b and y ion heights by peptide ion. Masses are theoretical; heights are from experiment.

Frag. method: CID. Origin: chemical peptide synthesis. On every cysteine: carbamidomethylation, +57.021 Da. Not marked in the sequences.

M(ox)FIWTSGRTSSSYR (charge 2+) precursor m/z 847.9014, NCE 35
295.111 62 b2+
338.182 41 y2+
408.195 199 b3+
425.214 47 y3+
457.228 88 y8++
498.242 5 b8++
500.744 58 y9++
512.246 50 y4+
551.268 58 y10++
592.282 38 b10++
594.274 135 b4+
599.278 68 y5+
644.307 59 y11++
679.314 43 b12++
695.322 25 b5+
700.326 176 y6+
760.846 37 b13++
774.384 79 y13++
782.354 64 b6+
839.376 999 b7+
856.427 9 y7+
913.449 8 y8+
995.477 43 b8+
1000.481 20 y9+
1096.524 32 b9+
1101.528 22 y10+
1183.556 31 b10+
1270.589 234 b11+
1287.608 14 y11+
1357.620 21 b12+
1400.692 4 y12+
1520.684 116 b13+
1547.760 2 y13+

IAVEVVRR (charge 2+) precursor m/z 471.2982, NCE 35
175.119 743 y1+
185.128 400 b2+
265.182 371 y4++
284.197 131 b3+
329.703 130 y5++
331.220 109 y2+
379.238 722 y6++
384.242 40 b7++
413.239 447 b4+
414.756 779 y7++
430.288 261 y3+
512.308 416 b5+
529.357 356 y4+
611.376 41 b6+
658.399 315 y5+
757.468 200 y6+
767.477 999 b7+
828.505 86 y7+

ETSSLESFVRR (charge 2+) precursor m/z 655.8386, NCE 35
231.098 3 b2+
318.130 2 b3+
331.220 6 y2+
332.698 58 y5++
397.219 8 y6++
405.162 2 b4+
430.288 8 y3+
453.761 31 y7++
497.277 16 y8++
518.246 8 b5+
540.793 41 y9++
577.357 11 y4+
591.317 348 y10++
647.288 999 b6+
664.389 50 y5+
734.320 11 b7+
793.432 12 y6+
881.389 3 b8+
906.516 6 y7+
980.457 2 b9+
993.548 3 y8+
1080.580 3 y9+
1136.558 67 b10+
1181.627 1 y10+

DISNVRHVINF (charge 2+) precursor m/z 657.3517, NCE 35
229.118 53 b2+
280.129 218 y2+
315.174 4 y5++
316.150 14 b3+
343.185 9 b6++
393.213 113 y3+
393.224 113 y6++
411.714 239 b7++
430.193 33 b4+
442.759 5 y7++
461.249 839 b8++
492.282 41 y4+
499.780 49 y8++
517.791 587 b9++
529.262 80 b5+
543.296 278 y9++
574.812 999 b10++
599.838 516 y10++
629.341 237 y5+
685.363 171 b6+
785.442 263 y6+
822.422 309 b7+
884.510 85 y7+
921.490 673 b8+
998.553 52 y8+
1034.574 689 b9+
1085.585 138 y9+
1148.617 15 b10+
1198.669 1 y10+

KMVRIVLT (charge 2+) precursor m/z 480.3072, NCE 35
233.150 96 y2+
258.160 18 b4++
260.143 19 b2+
301.205 9 y5++
314.702 44 b5++
332.218 10 y3+
350.739 87 y6++
359.211 13 b3+
364.236 171 b6++
416.260 28 y7++
420.778 999 b7++
445.302 29 y4+
515.312 52 b4+
601.403 105 y5+
628.396 105 b5+
700.472 278 y6+
727.465 254 b6+
831.512 578 y7+
840.549 193 b7+

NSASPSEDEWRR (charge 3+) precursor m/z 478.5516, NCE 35
166.114 1 y2++
175.119 5 y1+
202.082 247 b2+
259.153 14 y3++
273.119 69 b3+
323.675 24 y4++
331.220 1 y2+
360.151 55 b4+
381.188 20 y5++
445.709 4 y6++
489.225 9 y7++
517.299 1 y3+
537.752 422 y8++
544.236 1 b6+
581.268 890 y9++
616.786 999 y10++
630.268 4 b11++
646.342 5 y4+
660.302 173 y11++
673.279 4 b7+
917.348 3 b9+

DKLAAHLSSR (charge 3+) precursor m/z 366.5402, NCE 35
122.568 1 b2++
175.095 9 y3++
175.119 9 y1+
179.110 1 b3++
214.629 1 b4++
231.637 23 y4++
244.129 65 b2+
250.147 1 b5++
262.151 36 y2+
300.167 163 y5++
318.677 197 b6++
335.685 98 y6++
349.183 269 y3+
357.213 43 b3+
371.204 60 y7++
375.219 22 b7++
418.735 27 b8++
427.746 999 y8++
428.250 999 b4+
462.251 330 b9++
462.267 330 y4+
491.793 17 y9++
499.287 47 b5+
599.326 17 y5+
636.346 46 b6+
670.363 15 y6+
741.400 3 y7+

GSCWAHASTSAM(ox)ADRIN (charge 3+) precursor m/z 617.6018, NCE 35
246.145 34 y2+
259.140 4 y4++
305.091 18 b3+
350.137 8 b6++
368.176 110 y6++
402.246 48 y3+
403.695 65 y7++
429.172 44 b8++
447.211 61 y8++
479.695 18 b9++
491.171 25 b4+
497.735 32 y9++
517.273 219 y4+
523.211 62 b10++
558.730 107 b11++
562.208 50 b5+
576.769 29 y11++
588.310 334 y5+
632.248 53 b12++
645.299 43 y12++
667.766 98 b13++
680.817 28 y13++
699.267 25 b6+
725.280 72 b14++
735.345 288 y6+
770.304 27 b7+
773.857 61 y14++
803.330 375 b15++
806.383 65 y7+
853.872 31 y15++
857.336 36 b8+
859.872 999 b16++
893.415 29 y8+
897.388 4 y16++
958.384 45 b9+
994.462 12 y9+
1045.416 31 b10+
1081.494 3 y10+
1116.453 45 b11+